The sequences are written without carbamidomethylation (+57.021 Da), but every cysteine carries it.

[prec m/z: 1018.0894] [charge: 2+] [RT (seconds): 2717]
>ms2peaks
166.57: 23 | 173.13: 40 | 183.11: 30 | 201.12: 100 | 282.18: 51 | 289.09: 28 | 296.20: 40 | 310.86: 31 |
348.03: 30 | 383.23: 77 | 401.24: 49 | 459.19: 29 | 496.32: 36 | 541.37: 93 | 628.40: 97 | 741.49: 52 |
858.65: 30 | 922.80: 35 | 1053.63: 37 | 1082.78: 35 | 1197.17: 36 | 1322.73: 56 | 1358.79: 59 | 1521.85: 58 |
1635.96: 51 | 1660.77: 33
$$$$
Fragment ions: 541.37 is y5, 628.40 is y6, 741.49 is y7, 1358.79 is y13, 1521.85 is y14, 201.12 is b2, 401.24 is b4, 183.11 is b2-H2O, 282.18 is b3-H2O, 383.23 is b4-H2O, 496.32 is b5-H2O, 173.13 is a2
Best candidate: SIVTLYTTSNTLISPALIK
ID confidence: 0.90
Other candidates: none
Mods: none | Calculated mass: 2034.1613 Da | Cleavages seen: 7 of 18 | Source protein: YD repeat-containing protein (Fjoh_3729, A5FDH8) | Position in protein: 1681-1699 | Protein's organism: Flavobacterium johnsoniae | Observed mass: 2034.164 Da | Residues the ladder does not order: S1-I2, V3-T4, T7-L12, P15-K19

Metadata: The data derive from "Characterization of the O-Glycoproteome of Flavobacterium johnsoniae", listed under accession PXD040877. Species sampled: Flavobacterium johnsoniae UW101. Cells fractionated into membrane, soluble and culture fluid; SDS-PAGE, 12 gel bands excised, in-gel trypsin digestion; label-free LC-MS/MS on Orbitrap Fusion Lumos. Experimental condition: strain: UW101; extract: SDS-PAGE gel bands, trypsin digest. Proteins were subjected to digestion with trypsin. The experiment used Orbitrap Fusion Lumos as its mass spectrometer.